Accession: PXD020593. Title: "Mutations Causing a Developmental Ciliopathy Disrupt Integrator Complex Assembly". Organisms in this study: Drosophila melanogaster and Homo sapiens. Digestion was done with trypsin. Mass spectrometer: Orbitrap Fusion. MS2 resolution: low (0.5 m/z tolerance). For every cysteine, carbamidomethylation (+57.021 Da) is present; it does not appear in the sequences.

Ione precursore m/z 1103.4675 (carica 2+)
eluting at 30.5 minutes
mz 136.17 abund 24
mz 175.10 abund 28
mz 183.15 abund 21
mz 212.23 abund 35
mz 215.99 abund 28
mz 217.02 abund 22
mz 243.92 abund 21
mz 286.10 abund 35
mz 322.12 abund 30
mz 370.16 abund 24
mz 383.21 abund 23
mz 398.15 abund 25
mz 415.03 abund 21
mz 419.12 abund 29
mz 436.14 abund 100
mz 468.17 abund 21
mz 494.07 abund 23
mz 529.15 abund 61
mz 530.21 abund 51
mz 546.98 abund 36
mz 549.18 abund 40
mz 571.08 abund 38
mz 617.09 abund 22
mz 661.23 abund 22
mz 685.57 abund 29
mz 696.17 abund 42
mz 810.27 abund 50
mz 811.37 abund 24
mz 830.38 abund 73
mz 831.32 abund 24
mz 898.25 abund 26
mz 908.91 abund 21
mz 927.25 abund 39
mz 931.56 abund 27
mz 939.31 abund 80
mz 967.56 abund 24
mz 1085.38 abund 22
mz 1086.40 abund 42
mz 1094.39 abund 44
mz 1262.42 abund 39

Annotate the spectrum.
175.10	y1 +R
322.12	y2 +F
436.14	y3 +N
549.18	y4 +I
696.17	y5 +F
810.27	y6 +N
939.31	y7 +E
1262.42	y9 +CY
830.38	y12 2+ +PNW
215.99	b2 +QS
546.98	b5 +SED
419.12	y3-NH3
1085.38	y8-NH3
415.03	b4-NH3
529.15	b5-H2O
927.25	b8-NH3
1094.39	p-H2O 2+
811.37	y6 iso1

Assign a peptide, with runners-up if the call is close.
1) QSSEDPNWCYENFINFR (0.99)

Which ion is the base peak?
m/z 436.14 = y3; the last 3 residues (NFR), charge 1+.